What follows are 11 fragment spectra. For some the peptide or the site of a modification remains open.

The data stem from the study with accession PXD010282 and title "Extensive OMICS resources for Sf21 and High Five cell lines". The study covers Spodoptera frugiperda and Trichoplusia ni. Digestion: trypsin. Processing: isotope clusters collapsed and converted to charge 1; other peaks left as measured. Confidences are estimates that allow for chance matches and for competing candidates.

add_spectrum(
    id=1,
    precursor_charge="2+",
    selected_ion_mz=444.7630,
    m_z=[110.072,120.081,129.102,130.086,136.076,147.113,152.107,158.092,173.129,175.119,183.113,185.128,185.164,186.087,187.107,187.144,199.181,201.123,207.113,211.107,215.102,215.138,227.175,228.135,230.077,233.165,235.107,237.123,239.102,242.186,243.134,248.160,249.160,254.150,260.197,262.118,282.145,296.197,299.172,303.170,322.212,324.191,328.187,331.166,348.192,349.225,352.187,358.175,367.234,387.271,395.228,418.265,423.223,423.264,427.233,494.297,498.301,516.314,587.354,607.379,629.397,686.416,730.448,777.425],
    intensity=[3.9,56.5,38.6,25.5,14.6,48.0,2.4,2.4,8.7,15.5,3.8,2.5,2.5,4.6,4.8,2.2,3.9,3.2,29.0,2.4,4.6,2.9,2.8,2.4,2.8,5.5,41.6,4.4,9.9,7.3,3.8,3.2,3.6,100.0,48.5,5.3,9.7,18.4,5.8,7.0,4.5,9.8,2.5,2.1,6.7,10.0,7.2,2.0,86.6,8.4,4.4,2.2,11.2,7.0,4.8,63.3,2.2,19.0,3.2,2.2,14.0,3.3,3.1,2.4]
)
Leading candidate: unknown

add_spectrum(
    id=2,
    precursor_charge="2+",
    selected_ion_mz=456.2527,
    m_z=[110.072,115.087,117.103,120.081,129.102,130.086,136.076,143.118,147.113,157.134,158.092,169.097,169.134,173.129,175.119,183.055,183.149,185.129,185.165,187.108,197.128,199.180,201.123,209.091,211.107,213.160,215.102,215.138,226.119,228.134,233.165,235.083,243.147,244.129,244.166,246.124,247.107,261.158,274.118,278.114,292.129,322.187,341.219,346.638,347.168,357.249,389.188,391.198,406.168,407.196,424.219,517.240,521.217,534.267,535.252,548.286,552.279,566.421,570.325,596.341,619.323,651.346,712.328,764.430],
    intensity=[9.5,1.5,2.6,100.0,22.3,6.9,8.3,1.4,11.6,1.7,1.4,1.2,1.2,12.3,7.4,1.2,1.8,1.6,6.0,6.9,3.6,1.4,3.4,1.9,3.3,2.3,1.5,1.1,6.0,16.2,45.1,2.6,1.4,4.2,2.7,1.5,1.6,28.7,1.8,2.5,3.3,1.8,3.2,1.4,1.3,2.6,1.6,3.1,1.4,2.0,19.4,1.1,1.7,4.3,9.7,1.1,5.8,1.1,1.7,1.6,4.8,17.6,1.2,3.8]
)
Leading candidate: FLINYNK, probability 45% / FIQVNYK, probability 15%
Labelled peaks for the leading candidate: 147.113 is y1, 424.219 is y3, 764.430 is y6, 261.158 is b2, 651.346 is b5, 129.102 is y1-H2O, 130.086 is y1-NH3, 244.129 is y2-NH3, 407.196 is y3-NH3, 243.147 is b2-H2O, 233.165 is a2, 228.134 is internal IN, 278.114 is internal NY, 341.219 is internal LIN, 391.198 is internal INY, 120.081 is immonium F, 136.076 is immonium Y

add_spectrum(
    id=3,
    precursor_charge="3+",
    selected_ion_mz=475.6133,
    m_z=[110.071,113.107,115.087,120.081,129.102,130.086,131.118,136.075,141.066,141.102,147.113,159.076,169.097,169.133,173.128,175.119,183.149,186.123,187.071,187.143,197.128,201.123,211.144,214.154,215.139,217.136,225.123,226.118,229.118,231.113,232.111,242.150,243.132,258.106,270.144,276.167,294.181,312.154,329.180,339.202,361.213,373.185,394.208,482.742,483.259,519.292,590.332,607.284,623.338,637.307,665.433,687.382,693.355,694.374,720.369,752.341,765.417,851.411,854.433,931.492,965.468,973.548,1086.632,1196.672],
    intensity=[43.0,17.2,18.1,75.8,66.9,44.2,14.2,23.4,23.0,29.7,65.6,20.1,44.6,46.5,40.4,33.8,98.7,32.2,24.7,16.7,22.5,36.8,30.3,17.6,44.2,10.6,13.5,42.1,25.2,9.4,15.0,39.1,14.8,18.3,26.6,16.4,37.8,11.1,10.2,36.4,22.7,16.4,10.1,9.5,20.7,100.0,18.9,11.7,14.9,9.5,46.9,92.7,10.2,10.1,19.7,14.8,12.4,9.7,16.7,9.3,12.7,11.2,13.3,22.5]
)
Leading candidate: LIAPGTSLIHGFAK, probability 55%
Labelled peaks: 147.113 is y1, 973.548 is y9, 129.102 is y1-H2O, 130.086 is y1-NH3, 201.123 is y2-NH3, 110.071 is immonium H, 120.081 is immonium F

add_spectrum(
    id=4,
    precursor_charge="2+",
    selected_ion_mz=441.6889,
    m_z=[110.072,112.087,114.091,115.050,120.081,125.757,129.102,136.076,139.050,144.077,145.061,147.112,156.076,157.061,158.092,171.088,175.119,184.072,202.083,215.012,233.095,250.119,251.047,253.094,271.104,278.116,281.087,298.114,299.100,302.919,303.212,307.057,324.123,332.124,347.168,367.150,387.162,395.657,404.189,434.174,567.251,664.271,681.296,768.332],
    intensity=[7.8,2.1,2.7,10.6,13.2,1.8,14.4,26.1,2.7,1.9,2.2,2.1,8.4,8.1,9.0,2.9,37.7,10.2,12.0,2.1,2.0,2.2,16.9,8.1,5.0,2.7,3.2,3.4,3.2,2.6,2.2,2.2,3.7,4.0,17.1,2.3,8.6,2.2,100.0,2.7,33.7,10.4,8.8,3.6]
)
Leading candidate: GGSNYGGDR, probability 98%
Labelled peaks: 175.119 is y1, 347.168 is y3, 404.189 is y4, 567.251 is y5, 681.296 is y6, 768.332 is y7, 115.050 is b2, 202.083 is b3, 158.092 is y1-NH3, 387.162 is y4-NH3, 664.271 is y6-NH3, 184.072 is b3-H2O, 298.114 is b4-H2O, 299.100 is b4-NH3, 145.061 is internal GS, 250.119 is internal NY-CO, 278.116 is internal NY, 112.087 is immonium R-NH3, 136.076 is immonium Y

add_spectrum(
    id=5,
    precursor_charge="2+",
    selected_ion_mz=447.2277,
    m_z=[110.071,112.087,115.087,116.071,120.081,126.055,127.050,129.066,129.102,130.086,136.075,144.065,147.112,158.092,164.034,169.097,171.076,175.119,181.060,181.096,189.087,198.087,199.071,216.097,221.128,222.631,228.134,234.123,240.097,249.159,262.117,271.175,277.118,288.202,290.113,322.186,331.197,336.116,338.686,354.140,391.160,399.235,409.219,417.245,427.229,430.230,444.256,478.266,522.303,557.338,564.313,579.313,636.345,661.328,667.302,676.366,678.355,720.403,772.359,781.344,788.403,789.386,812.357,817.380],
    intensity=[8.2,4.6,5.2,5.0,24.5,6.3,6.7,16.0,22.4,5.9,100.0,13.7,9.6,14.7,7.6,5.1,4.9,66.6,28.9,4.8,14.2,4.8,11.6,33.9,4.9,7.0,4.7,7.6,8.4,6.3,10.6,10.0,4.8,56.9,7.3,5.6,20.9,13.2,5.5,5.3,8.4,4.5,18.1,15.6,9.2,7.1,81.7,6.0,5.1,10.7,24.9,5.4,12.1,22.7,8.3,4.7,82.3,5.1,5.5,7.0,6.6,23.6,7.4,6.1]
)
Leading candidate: SQNFELR, probability 90%
Labelled peaks: 175.119 is y1, 288.202 is y2, 417.245 is y3, 564.313 is y4, 678.355 is y5, 216.097 is b2, 158.092 is y1-NH3, 271.175 is y2-NH3, 399.235 is y3-H2O, 661.328 is y5-NH3, 788.403 is y6-H2O, 789.386 is y6-NH3, 198.087 is b2-H2O, 199.071 is b2-NH3, 234.123 is internal NF-CO, 262.117 is internal NF, 277.118 is internal FE, 391.160 is internal NFE, 112.087 is immonium R-NH3, 120.081 is immonium F

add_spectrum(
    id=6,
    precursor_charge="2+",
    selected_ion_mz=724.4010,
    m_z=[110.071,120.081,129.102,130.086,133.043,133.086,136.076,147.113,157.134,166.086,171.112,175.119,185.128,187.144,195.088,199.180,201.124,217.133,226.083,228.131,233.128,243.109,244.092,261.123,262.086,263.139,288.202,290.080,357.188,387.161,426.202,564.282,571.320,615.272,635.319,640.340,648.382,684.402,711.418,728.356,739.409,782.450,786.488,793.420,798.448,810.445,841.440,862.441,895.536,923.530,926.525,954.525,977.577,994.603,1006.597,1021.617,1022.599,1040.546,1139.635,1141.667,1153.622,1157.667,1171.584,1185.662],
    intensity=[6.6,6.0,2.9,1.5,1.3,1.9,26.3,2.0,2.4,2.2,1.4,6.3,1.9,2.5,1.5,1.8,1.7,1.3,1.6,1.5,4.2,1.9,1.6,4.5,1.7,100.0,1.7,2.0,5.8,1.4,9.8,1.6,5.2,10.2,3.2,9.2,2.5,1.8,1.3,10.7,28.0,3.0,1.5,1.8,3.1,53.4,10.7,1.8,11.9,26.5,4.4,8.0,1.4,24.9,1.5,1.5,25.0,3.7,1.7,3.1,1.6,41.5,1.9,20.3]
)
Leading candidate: not identified

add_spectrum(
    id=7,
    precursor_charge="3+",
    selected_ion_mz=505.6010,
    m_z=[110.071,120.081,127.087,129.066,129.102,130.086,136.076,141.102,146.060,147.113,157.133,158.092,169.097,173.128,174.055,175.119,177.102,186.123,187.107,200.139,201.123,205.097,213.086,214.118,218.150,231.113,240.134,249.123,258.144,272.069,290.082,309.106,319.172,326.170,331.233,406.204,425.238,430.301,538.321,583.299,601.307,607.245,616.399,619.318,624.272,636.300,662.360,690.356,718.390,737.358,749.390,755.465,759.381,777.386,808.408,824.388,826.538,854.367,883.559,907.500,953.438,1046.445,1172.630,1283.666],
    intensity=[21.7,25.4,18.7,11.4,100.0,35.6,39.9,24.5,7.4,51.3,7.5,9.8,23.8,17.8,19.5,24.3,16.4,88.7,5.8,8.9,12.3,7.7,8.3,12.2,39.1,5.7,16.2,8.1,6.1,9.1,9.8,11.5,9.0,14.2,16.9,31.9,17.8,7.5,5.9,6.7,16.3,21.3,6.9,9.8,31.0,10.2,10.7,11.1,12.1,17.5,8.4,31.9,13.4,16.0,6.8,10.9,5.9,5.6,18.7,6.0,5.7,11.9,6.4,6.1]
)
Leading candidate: none found

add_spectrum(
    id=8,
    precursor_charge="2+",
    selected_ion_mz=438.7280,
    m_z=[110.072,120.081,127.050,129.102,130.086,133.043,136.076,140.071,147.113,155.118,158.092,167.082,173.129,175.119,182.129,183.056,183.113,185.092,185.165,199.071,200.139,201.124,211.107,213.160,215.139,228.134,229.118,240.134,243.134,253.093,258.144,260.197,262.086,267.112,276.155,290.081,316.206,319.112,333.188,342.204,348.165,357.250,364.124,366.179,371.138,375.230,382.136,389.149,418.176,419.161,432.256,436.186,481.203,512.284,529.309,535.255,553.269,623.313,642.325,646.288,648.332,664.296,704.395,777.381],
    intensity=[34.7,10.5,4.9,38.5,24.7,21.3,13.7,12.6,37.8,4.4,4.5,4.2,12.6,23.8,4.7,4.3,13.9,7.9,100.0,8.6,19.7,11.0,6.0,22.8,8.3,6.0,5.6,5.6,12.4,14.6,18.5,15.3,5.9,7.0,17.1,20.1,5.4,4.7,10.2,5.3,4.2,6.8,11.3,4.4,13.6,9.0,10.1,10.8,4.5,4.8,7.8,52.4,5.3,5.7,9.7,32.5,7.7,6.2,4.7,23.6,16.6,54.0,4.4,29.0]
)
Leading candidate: VLEVC[Carbamidomethyl]EK, probability 95%
Labelled peaks: 147.113 is y1, 276.155 is y2, 436.186 is y3, 535.255 is y4, 664.296 is y5, 777.381 is y6, 213.160 is b2, 342.204 is b3, 129.102 is y1-H2O, 130.086 is y1-NH3, 258.144 is y2-H2O, 418.176 is y3-H2O, 419.161 is y3-NH3, 646.288 is y5-H2O, 185.165 is a2, 201.124 is internal EV-CO, 211.107 is internal EV-H2O, 215.139 is internal LE-CO, 229.118 is internal EV, 243.134 is internal LE, 262.086 is internal C[Carbamidomethyl]E-CO, 290.081 is internal C[Carbamidomethyl]E, 371.138 is internal EVC[Carbamidomethyl]-H2O, 389.149 is internal EVC[Carbamidomethyl], 133.043 is immonium C(cam)

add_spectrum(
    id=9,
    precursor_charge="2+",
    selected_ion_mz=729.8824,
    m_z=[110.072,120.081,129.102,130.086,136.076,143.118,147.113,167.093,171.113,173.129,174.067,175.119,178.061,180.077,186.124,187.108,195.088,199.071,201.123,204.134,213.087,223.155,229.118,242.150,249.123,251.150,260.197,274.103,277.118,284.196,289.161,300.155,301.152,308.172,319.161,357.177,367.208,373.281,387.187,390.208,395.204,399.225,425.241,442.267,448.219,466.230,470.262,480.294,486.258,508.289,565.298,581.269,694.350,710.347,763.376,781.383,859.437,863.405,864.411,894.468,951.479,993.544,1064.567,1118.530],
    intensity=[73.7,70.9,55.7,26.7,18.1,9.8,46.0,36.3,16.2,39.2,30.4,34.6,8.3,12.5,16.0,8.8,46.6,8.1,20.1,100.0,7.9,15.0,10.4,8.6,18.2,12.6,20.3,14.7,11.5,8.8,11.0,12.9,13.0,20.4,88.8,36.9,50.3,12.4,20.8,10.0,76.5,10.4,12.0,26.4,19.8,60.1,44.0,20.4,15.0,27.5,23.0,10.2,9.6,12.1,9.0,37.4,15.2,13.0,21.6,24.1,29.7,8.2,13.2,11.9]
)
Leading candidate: THRIC[Carbamidomethyl]MTADIIK, probability 60%
Labelled peaks: 147.113 is y1, 260.197 is y2, 373.281 is y3, 951.479 is y8, 1064.567 is y9, 508.289 is b4, 129.102 is y1-H2O, 130.086 is y1-NH3, 110.072 is immonium H

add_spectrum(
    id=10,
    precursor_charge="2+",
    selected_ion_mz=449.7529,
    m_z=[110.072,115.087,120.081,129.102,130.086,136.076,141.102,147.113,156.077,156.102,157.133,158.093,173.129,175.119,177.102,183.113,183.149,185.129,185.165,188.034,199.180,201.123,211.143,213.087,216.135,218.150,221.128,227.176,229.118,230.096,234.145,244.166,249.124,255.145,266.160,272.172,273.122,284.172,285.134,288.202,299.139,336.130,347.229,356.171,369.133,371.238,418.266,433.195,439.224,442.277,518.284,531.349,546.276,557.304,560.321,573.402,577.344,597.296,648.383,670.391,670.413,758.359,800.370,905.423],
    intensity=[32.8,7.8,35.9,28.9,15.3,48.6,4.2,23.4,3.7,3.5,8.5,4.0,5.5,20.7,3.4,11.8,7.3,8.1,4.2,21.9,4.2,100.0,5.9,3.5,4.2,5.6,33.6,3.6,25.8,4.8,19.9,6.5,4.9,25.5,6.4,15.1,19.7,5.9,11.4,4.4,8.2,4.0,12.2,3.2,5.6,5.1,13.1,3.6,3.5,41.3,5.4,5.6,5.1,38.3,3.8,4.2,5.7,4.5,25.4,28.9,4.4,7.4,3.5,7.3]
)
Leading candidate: DLLDAVPR, probability 98%
Labelled peaks: 175.119 is y1, 272.172 is y2, 371.238 is y3, 442.277 is y4, 557.304 is y5, 670.391 is y6, 229.118 is b2, 158.093 is y1-NH3, 255.145 is y2-NH3, 201.123 is a2

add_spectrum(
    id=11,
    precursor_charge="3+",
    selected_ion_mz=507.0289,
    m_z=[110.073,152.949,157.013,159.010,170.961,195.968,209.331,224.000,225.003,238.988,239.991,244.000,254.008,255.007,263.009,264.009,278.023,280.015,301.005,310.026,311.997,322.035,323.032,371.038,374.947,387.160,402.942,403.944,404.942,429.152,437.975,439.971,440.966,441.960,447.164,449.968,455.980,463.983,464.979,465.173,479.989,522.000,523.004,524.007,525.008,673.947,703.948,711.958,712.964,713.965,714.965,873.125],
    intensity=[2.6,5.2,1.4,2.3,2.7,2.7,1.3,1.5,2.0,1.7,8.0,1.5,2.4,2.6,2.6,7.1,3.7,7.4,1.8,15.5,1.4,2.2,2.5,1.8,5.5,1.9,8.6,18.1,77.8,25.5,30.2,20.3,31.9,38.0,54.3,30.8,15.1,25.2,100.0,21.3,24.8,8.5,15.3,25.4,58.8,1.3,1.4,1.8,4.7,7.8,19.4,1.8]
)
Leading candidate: none found